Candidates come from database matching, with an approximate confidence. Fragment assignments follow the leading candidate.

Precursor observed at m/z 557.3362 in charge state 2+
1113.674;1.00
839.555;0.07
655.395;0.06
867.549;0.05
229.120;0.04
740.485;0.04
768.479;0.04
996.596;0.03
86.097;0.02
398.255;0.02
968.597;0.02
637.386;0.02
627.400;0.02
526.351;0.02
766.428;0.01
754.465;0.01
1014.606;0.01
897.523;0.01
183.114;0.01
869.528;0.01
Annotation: 398.255 = b3 +RLQ; 526.351 = b4 +K; 655.395 = b5 +E; 768.479 = b6 +I; 867.549 = b7 +V; 996.596 = b8 +E; 229.120 = y2-H2O; 637.386 = b5-H2O; 627.400 = a5; 740.485 = a6; 839.555 = a7; 968.597 = a8; 1113.674 = p; 86.097 = immonium L/I
Ranked matches:
- RLQKEIVEV | confident, 99%
Modified residues: none
Chemical formula: C49H88N14O15
Share of listed intensity explained: 95%
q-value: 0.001
Source protein: Ninein-like protein (NINL, Q9Y2I6)
Residues: 499-507

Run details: Organism of origin: Homo sapiens. Conditions of this sample: run type: fraction series; strain: SK-N-MC expressing HLA-A*02:01; material: cells; health: Ewing sarcoma; treatment: untreated; extract: HLA class I peptides (bb7.2 immunoprecipitation); fraction: 7. Undigested sample; no protease applied. The mass spectrometer was Orbitrap Fusion.